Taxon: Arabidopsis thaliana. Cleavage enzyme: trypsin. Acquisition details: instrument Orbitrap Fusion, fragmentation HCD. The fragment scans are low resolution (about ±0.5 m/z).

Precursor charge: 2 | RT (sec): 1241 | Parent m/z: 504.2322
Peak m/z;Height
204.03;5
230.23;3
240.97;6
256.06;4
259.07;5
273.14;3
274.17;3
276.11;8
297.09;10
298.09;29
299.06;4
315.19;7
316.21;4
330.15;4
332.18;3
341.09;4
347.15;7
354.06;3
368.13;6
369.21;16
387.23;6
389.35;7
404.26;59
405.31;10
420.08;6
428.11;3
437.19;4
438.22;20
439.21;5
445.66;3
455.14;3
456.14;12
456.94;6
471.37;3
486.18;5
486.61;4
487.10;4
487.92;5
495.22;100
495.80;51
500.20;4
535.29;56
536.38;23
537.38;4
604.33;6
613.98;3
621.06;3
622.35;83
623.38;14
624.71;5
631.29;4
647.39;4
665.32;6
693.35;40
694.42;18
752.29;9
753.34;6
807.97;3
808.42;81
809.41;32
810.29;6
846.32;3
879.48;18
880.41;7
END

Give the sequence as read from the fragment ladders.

Given a precursor m/z of 504.2322 and a charge of 2+, the neutral mass equals 1006.450 Da.

Here is the y series, read from the C-terminus and starting from water plus a proton (19.018):
y2 276.11: +257.09 = a gap that could be A + W, or E + K/Q, or R + T
y ion 404.26: +128.15 = a gap that could be K/Q, or A + G
y ion 535.29: +131.03 = M
y ion 622.35: +87.06 = S
y ion 693.35: +71.00 = A
y ion 808.42: +115.07 = D
y ion 879.48: +71.06 = A
Remainder from the last y ion to MH+: 127.98 = K/Q

These singly charged ions give only part of the sequence: (K/Q)ADASM{128.15}{257.09}.

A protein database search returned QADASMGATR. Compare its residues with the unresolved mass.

- GA: calculated 128.059, observed 128.15
- TR: calculated 257.149, observed 257.09
The whole peptide comes to 1006.450 Da, against 1006.450 measured.

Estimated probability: 0.99
Marked peaks: 276.11 y2; 297.09 b3-18; 298.09 b3-17; 315.19 b3; 368.13 b4-18; 369.21 b4-17; 387.23 y4-17; 404.26 y4; 405.31 y4 M+1; 455.14 b5-18; 456.14 b5-17; 495.22 prec-18^2; 535.29 y5; 536.38 y5 M+1; 622.35 y6; 623.38 y6 M+1; 693.35 y7; 694.42 y7 M+1; 808.42 y8; 809.41 y8 M+1; 879.48 y9; 880.41 y9 M+1